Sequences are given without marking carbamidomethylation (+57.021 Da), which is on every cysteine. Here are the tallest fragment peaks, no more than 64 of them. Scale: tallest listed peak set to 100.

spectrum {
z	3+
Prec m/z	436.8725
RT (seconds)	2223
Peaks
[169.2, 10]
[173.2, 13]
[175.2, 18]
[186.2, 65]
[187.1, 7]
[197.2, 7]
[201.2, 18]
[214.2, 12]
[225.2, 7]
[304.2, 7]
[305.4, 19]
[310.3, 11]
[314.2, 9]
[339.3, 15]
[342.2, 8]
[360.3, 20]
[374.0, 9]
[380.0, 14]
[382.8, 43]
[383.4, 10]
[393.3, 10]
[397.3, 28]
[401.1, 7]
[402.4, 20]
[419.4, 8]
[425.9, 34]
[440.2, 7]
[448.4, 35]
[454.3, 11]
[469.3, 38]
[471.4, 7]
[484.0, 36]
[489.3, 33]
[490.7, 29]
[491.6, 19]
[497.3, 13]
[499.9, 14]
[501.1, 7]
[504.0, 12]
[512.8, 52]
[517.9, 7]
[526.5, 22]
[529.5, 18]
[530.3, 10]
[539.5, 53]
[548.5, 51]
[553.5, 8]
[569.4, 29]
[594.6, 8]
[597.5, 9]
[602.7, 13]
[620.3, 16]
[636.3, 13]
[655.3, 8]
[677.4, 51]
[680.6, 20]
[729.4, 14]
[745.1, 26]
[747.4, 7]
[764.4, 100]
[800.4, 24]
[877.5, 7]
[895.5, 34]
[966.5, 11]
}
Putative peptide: NVEAMSGMEGRK
Estimated confidence: secure
Modifications: none; Theoretical neutral mass: 1307.5962 Da; Share of listed intensity explained: 44%; Cleavages seen: 9 of 11; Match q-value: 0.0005; Protein: Troponin I, slow skeletal muscle (TNNI1, A0ABM5G6G3); Observed mass: 1307.596 Da; Order not fixed by the main ion series: N1-V2, R11-K12
What each peak is: 360.3 [y3], 489.3 [y4], 620.3 [y5], 677.4 [y6], 339.3 [y6(2+)], 764.4 [y7], 382.8 [y7(2+)], 895.5 [y8], 448.4 [y8(2+)], 966.5 [y9], 484.0 [y9(2+)], 548.5 [y10(2+)], 214.2 [b2], 504.0 [b10(2+)], 342.2 [y3-18], 471.4 [y4-18], 747.4 [y7-17], 877.5 [y8-18], 197.2 [b2-17], 186.2 [a2]

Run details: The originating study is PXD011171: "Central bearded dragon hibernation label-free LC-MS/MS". Organism: Pogona vitticeps. Tissue homogenized in RIPA buffer with protease inhibitors, trypsin digestion, nanoLC C18 60 min gradient, Orbitrap Fusion Lumos positive DDA, HCD with ion-trap MS2, label-free quantification, Mascot search. Digest: trypsin. Spectra were acquired on Orbitrap Fusion Lumos. Fragment m/z values are accurate only to about 0.5.